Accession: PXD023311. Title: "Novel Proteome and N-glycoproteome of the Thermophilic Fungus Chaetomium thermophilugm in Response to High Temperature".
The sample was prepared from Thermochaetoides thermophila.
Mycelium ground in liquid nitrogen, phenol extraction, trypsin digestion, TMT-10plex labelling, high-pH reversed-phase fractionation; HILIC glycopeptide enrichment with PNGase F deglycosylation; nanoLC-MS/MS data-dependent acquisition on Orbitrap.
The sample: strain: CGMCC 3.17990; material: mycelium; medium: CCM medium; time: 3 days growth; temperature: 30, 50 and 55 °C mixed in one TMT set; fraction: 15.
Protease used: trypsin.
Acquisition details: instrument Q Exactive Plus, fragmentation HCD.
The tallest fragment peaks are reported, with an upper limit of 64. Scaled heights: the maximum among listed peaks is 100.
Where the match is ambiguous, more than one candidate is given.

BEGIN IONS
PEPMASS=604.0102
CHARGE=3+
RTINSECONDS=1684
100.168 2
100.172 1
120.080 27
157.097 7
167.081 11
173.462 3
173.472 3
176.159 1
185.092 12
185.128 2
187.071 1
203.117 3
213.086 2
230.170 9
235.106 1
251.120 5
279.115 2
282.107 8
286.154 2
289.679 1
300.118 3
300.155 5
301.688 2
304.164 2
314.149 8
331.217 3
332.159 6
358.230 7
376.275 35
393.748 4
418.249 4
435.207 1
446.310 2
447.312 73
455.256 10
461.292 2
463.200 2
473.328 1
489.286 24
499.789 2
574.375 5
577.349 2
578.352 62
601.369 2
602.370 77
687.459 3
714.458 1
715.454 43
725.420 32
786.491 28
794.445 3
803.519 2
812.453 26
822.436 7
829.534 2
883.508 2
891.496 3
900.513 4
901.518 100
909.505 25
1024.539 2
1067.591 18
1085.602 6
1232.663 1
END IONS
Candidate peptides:
#1 [+229.1629]-TSALLADPSFMAK[+229.1629]	near certain
PTMs: a TMT 6/10/11-plex tag on the N-terminus and a TMT 6/10/11-plex tag on K13; Calculated monoisotopic mass: 1809.0112 Da; Precursor mass error: -1.3 ppm; Organism: Chaetomium thermophilum; Order not shown by the fragments: none
Peak annotations: y1 (376.275) | y2 (447.312) | y3 (578.352) | y3^2 (289.679) | y4 (725.420) | y5 (812.453) | y6 (909.505) | y6^2 (455.256) | y7 (1024.539) | b1 (331.217) | b2 (418.249) | b3 (489.286) | b4 (602.370) | b5 (715.454) | b6 (786.491) | b7 (901.518) | b9 (1085.602) | b10 (1232.663) | y5-18 (794.445) | y6-18 (891.496) | b7-18 (883.508) | b9-18 (1067.591) | a3 (461.292) | a4 (574.375) | a5 (687.459) | internal PS-28 (157.097) | internal PS-18 (167.081) | internal PS (185.092) | internal AL (185.128) | internal AD (187.071) | internal DP (213.086) | internal SF (235.106) | internal FM-28 (251.120) | internal FM (279.115) | internal DPS-18 (282.107) | internal DPS (300.118) | internal LAD (300.155) | internal PSF-18 (314.149) | internal PSF (332.159) | internal PSFM (463.200) | imm F (120.080) | intact tag (230.170)